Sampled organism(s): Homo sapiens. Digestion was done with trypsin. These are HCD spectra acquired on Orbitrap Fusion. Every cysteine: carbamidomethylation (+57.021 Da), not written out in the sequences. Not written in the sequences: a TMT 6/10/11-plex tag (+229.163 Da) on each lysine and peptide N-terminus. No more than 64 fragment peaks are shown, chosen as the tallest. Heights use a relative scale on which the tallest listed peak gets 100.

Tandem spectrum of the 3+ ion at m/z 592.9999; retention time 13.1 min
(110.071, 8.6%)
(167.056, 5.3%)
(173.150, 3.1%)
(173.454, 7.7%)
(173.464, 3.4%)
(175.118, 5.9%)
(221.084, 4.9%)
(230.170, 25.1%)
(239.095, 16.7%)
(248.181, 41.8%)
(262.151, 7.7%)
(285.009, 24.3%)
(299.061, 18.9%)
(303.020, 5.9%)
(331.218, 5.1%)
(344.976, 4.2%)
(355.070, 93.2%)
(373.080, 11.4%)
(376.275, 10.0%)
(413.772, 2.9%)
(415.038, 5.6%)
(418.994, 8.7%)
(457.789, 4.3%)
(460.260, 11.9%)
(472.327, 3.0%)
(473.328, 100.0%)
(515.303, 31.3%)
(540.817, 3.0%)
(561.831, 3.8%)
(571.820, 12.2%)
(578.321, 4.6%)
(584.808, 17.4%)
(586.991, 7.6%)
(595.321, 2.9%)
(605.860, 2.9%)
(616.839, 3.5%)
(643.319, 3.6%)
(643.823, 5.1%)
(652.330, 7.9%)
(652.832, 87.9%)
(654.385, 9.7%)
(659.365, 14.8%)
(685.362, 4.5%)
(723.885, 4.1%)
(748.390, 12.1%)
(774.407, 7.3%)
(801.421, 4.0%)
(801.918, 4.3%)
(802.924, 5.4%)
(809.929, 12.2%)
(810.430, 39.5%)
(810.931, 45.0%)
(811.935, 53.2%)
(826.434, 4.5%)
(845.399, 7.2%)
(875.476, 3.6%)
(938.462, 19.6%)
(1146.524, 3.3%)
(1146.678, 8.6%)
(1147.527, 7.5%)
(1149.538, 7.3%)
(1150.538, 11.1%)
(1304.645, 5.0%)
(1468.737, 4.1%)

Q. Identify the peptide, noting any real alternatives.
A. TEPKN(+0.98)CDPK
Match probability: 99%

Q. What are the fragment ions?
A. {"230.170": "intact tag", "331.218": "b1+", "376.275": "y1+", "457.789": "b4++", "460.260": "b2+", "473.328": "y2+", "515.303": "b5++", "586.991": "precursor-H2O+++", "595.321": "b6++", "643.823": "b7-H2O++", "652.832": "b7++", "659.365": "y7++", "723.885": "y8++", "748.390": "y4+", "845.399": "y5-H2O+", "1304.645": "b7+"}

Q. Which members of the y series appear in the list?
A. y1, y2, y4, y7 and y8.

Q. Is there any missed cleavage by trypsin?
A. 1 in total, after K4.

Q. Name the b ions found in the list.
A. b1, b2, b4, b5, b6 and b7.